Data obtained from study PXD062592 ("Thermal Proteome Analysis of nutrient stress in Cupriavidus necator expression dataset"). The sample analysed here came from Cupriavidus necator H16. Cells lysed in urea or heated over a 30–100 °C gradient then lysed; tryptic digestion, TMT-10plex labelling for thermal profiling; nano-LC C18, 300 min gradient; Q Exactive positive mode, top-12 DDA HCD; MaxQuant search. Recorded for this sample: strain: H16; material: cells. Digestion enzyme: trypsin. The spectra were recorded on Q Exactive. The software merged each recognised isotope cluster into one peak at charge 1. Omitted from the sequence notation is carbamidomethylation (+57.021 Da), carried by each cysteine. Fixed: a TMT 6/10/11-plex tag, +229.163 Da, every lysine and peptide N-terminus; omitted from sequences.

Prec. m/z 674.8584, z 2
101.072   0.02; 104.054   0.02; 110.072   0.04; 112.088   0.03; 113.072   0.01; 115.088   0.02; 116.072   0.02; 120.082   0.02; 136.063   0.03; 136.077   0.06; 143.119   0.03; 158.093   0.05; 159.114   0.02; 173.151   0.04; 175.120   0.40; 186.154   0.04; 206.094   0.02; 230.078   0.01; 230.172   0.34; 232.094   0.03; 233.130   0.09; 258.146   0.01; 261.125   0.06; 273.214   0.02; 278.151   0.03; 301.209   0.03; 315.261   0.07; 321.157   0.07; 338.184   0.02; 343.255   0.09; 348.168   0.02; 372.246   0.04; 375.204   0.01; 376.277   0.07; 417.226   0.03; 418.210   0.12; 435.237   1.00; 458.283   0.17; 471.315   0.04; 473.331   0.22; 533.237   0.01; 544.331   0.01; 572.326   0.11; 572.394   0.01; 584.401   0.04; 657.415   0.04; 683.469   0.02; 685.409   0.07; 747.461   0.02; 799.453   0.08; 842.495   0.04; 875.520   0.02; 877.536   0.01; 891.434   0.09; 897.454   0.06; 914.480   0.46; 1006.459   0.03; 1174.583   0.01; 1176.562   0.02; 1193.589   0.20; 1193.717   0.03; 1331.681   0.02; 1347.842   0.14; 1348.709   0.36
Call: LDNLNDPYR
Probability: 99%
Alternatives: none found
Modifications: only the fixed ones
Molecular formula: C56[13C]4H94N15[15N]O19
Precursor error: +2.7 ppm
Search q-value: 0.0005
Protein match: Succinate dehydrogenase iron-sulfur subunit (sdhB, Q0K8G0)
Protein positions: 189-197
Neutral mass: 1347.702 Da
Residues the ladder does not order: none
Marked peaks: 175.120 [y1 +R]; 338.184 [y2 +Y]; 435.237 [y3 +P]; 891.434 [y7]; 1006.459 [y8 +D]; 343.255 [b1 +L]; 458.283 [b2 +D]; 572.326 [b3 +N]; 685.409 [b4 +L]; 799.453 [b5 +N]; 914.480 [b6 +D]; 158.093 [y1-NH3]; 321.157 [y2-NH3]; 417.226 [y3-H2O]; 418.210 [y3-NH3]; 533.237 [y4-NH3]; 897.454 [b6-NH3]; 315.261 [a1]; 544.331 [a3]; 657.415 [a4]; 1348.709 [parent]; 230.078 [int. DN]; 233.130 [int. PY-CO]; 261.125 [int. PY]; 112.088 [imm R-NH3]; 136.077 [imm Y]; 230.172 [whole tag]